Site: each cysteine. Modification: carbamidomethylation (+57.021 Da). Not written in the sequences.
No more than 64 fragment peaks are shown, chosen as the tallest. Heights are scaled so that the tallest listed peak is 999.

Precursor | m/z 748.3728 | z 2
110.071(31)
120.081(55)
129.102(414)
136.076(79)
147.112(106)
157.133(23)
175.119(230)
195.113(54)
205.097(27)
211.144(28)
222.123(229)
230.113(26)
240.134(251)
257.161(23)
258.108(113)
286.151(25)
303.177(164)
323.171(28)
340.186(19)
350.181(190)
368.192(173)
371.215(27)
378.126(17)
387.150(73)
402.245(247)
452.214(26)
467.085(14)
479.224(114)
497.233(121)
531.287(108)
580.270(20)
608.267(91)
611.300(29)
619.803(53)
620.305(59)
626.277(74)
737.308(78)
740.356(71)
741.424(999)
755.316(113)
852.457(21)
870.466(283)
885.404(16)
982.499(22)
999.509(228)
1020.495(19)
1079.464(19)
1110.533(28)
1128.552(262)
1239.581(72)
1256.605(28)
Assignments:
mz,ion
175.119,y1
303.177,y2
402.245,y3
531.287,y4
741.424,y6
371.215,y6++
870.466,y7
999.509,y8
1128.552,y9
1256.605,y10
240.134,b2
368.192,b3
497.233,b4
626.277,b5
755.316,b6
286.151,y2-NH3
852.457,y7-H2O
1110.533,y9-H2O
1239.581,y10-NH3
619.803,y10-H2O++
222.123,b2-H2O
350.181,b3-H2O
479.224,b4-H2O
608.267,b5-H2O
737.308,b6-H2O
211.144,int PL
230.113,int QE-CO
257.161,int KQ
258.108,int QE
340.186,int EPL
387.150,int QEE
620.305,y10-H2O++ M+1
Proposed peptide: (-17.03)-QKQEEEPLEVQR
Confidence: confident
Molecular formula: C63H102N18O24
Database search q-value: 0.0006

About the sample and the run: The enzyme used for digestion was trypsin. Mass spectrometer used: Q Exactive HF.